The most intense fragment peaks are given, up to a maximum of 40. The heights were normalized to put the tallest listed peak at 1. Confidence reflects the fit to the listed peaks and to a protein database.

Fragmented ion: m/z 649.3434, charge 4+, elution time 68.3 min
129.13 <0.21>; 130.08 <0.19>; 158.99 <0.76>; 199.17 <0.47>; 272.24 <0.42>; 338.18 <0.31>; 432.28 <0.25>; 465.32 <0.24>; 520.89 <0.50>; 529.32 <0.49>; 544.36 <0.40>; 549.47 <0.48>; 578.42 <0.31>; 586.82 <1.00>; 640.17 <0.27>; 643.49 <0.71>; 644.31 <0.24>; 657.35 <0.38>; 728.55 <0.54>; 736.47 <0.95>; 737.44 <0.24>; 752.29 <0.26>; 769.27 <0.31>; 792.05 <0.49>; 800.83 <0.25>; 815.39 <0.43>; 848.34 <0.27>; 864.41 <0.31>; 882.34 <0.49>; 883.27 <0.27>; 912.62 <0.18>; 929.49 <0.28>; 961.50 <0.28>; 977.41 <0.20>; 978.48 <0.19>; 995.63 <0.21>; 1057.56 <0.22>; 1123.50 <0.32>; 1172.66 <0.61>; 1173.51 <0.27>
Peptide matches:
1. ILNAHMDSLQWIDQNSALLQRK | 99%
PTMs: none
Backbone bonds with an ion: 11 of 21
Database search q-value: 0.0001
Identified fragments: 129.13 = y1-H2O, 158.99 = imm. W, 199.17 = a2, 465.32 = y8²⁺, 529.32 = y9²⁺, 544.36 = y4, 586.82 = y10²⁺, 643.49 = y11²⁺, 657.35 = y5, 728.55 = y6 or y18³⁺, 736.47 = y12²⁺, 752.29 = y19³⁺, 769.27 = b13²⁺, 800.83 = y13²⁺, 815.39 = y7, 882.34 = b8, 883.27 = b8 isotope, 929.49 = y8, 977.41 = b9-H2O, 1057.56 = y9, 1123.50 = b10, 1172.66 = y10, 1173.51 = y10 isotope

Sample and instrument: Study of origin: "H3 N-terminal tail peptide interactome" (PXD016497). Sampled organism(s): Xenopus laevis. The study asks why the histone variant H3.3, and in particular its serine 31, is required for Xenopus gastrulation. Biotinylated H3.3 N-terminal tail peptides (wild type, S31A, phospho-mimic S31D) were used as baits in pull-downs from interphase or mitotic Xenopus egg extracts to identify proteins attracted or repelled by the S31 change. Experimental condition: material: egg extract; extract: biotinylated H3.3 N-terminal tail peptide pull-down, streptavidin beads. Digestion enzyme: trypsin. Instrument and fragmentation method: Orbitrap Fusion, HCD. Low-resolution MS/MS; allow 0.5 m/z on fragment masses.